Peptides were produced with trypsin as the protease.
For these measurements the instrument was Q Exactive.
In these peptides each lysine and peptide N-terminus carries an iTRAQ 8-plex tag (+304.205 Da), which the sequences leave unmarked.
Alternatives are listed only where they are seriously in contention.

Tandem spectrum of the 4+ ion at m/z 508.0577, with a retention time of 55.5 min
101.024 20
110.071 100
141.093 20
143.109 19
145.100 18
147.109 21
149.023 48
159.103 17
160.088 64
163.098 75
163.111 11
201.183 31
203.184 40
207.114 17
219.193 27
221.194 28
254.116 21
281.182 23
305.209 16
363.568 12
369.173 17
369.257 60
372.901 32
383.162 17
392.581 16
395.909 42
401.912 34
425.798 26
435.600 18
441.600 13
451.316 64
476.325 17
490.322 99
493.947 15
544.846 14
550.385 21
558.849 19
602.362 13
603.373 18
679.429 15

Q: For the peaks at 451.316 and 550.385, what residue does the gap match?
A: The gap is 99.069, which matches valine (V), residue mass 99.068.

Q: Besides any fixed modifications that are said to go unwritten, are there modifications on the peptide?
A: None to report.

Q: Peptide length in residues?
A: Number of residues: 9.

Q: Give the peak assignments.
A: 110.071 is H immonium; 490.322 is b(3)²⁺; 451.316 is y(1); 369.257 is b(1)²⁺; 401.912 is b(5)³⁺; 372.901 is b(4)³⁺; 425.798 is b(2)²⁺; 550.385 is y(2); 558.849 is b(4)²⁺; 305.209 is cleaved tag; 679.429 is y(3); 493.947 is b(7)³⁺; 602.362 is b(5)²⁺

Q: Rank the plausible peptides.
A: KIEHSFEVK - very high, 99%

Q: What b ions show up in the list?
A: b1, b2, b3, b4, b5 and b7.

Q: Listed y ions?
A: y1, y2 and y3.

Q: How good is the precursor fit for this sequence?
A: We calculate m/z 508.0607, so the error is -5.9 ppm.